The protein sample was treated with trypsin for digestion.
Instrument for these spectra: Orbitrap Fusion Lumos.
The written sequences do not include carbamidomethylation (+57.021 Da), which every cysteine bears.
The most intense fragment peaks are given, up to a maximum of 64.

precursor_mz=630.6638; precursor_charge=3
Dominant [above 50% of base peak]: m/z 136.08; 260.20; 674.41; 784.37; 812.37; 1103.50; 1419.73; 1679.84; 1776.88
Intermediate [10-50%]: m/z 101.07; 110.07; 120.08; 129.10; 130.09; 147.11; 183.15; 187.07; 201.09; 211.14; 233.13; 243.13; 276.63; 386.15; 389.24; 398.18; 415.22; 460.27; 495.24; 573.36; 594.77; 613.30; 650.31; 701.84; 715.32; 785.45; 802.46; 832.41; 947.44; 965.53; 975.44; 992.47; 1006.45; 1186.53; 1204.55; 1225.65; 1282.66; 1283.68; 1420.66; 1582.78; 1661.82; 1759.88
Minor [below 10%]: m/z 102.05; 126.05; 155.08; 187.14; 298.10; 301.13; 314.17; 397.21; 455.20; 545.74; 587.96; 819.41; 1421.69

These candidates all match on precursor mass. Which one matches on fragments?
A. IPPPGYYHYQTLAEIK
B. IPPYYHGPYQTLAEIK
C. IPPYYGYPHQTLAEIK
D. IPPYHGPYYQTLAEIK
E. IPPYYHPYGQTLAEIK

D
Matches (b and y ions) = 12 for A, 13 for B, 12 for C, 15 for D and 12 for E.

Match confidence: 0.99
Annotated peaks:
m/z 147.11: y1
m/z 260.20: y2
m/z 389.24: y3
m/z 460.27: y4
m/z 573.36: y5
m/z 674.41: y6
m/z 802.46: y7
m/z 965.53: y8
m/z 1225.65: y10
m/z 1282.66: y11
m/z 1419.73: y12
m/z 1582.78: y13
m/z 1679.84: y14
m/z 1776.88: y15
m/z 211.14: b2
m/z 129.10: y1-H2O
m/z 130.09: y1-NH3
m/z 1661.82: y14-H2O
m/z 1759.88: y15-NH3
m/z 650.31: b11-H2O²⁺
m/z 183.15: a2
m/z 155.08: internal-GP
m/z 201.09: internal-AE
m/z 243.13: internal-EI
m/z 301.13: internal-YH
m/z 314.17: internal-LAE
m/z 398.18: internal-PYH
m/z 415.22: internal-TLAE
m/z 455.20: internal-PYHG
m/z 495.24: internal-PPYH
m/z 715.32: internal-PYHGPY
m/z 101.07: Imm-Q
m/z 102.05: Imm-E
m/z 110.07: Imm-H
m/z 136.08: Imm-Y